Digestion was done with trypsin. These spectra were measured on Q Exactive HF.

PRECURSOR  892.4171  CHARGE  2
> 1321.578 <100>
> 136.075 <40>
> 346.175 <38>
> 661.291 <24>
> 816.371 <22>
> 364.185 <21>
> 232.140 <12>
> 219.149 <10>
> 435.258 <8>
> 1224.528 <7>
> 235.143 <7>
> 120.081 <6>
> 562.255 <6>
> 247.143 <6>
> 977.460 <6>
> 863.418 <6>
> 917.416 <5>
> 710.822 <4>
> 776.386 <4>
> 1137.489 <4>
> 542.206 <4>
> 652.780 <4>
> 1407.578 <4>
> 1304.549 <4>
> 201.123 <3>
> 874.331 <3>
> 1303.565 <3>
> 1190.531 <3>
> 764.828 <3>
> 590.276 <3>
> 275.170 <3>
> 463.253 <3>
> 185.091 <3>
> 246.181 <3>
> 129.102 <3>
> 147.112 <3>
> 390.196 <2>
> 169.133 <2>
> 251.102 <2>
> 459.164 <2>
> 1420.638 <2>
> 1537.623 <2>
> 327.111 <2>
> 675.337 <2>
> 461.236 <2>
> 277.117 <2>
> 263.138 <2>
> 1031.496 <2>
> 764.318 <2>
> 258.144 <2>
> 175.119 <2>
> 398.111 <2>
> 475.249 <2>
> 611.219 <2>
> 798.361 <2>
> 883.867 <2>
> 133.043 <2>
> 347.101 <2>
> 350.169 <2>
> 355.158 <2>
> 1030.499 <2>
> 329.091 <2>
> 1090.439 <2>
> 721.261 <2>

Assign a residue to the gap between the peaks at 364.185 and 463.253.
A gap of 99.068 fits valine (V), residue mass 99.068.

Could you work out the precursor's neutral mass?
First m/z − 1.00728, then × 2: 1782.820 Da.

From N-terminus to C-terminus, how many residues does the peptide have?
It has 16 residues.

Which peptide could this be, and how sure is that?
LSYVPSC(+57.02)NSTITNDGR (almost certain)

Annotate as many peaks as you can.
175.119: y1
232.140: y2
562.255: y5
675.337: y6
776.386: y7
863.418: y8
977.460: y9
1137.489: y10
1224.528: y11
1321.578: y12
661.291: y12 2+
1420.638: y13
710.822: y13 2+
201.123: b2
364.185: b3
463.253: b4
1303.565: y12-H2O
1304.549: y12-NH3
652.780: y12-NH3 2+
346.175: b3-H2O
435.258: a4
185.091: internal PS
235.143: internal YV-CO
251.102: internal SY
263.138: internal YV
350.169: internal SYV
459.164: internal PSC(+57.02)N
133.043: Imm-C(cam)
136.075: Imm-Y

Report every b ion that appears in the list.
b2, b3 and b4.

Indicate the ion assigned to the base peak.
Peak m/z 1321.578 -> y12: the last 12 residues (PSCNSTITNDGR), charge 1+.